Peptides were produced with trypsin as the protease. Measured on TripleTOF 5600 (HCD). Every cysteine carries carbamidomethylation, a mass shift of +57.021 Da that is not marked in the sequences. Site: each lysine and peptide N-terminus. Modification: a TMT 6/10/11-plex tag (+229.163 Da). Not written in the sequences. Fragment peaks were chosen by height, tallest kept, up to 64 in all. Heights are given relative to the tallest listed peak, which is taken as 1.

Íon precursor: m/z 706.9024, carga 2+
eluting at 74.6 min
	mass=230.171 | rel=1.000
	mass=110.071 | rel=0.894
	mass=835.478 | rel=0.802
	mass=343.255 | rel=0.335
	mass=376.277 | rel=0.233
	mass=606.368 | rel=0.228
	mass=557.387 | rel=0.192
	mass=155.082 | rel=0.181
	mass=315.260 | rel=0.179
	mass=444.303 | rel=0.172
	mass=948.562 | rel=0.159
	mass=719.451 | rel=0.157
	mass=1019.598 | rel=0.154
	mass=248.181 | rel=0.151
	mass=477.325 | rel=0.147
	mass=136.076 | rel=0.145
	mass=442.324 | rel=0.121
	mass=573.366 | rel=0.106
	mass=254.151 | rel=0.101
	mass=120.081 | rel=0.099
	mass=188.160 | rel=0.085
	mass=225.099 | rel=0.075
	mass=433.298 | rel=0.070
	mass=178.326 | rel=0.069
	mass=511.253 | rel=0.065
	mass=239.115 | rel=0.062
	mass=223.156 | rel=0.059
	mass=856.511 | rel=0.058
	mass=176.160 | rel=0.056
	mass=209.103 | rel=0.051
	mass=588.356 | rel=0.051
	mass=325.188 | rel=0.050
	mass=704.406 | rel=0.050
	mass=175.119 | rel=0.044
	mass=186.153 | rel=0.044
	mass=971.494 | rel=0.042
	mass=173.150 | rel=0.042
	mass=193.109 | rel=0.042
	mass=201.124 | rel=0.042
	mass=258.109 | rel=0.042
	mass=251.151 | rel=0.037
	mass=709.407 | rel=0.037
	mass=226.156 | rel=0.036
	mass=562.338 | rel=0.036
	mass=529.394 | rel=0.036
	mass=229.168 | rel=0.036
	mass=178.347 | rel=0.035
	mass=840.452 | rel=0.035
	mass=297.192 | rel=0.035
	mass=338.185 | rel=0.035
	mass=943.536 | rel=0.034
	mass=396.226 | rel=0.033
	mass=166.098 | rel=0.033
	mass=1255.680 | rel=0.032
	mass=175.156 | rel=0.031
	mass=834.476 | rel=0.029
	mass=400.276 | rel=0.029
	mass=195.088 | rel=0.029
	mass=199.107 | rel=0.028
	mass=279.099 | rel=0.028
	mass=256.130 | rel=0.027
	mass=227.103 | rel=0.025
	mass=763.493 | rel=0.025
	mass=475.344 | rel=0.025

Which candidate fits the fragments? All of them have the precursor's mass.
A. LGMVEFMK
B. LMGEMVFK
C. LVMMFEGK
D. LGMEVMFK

(C)
b and y ions matched to peaks: 3 for A, 2 for B, 10 for C and 3 for D.

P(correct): 90%
Peaks accounted for:
120.081,Imm-F
230.171,whole tag
315.260,a1
343.255,b1
376.277,y1
433.298,y2
442.324,b2
562.338,y3
573.366,b3
704.406,b4
709.407,y4
840.452,y5
971.494,y6
Probably mixed in: LTLYDIAHTPGVAADLSHIETK (4+, m/z 706.65): b2 444.303, y2 477.325, b3 557.387, y3 606.368, y4 719.451, b5 835.478, y5 856.511, b6 948.562, b7 1019.598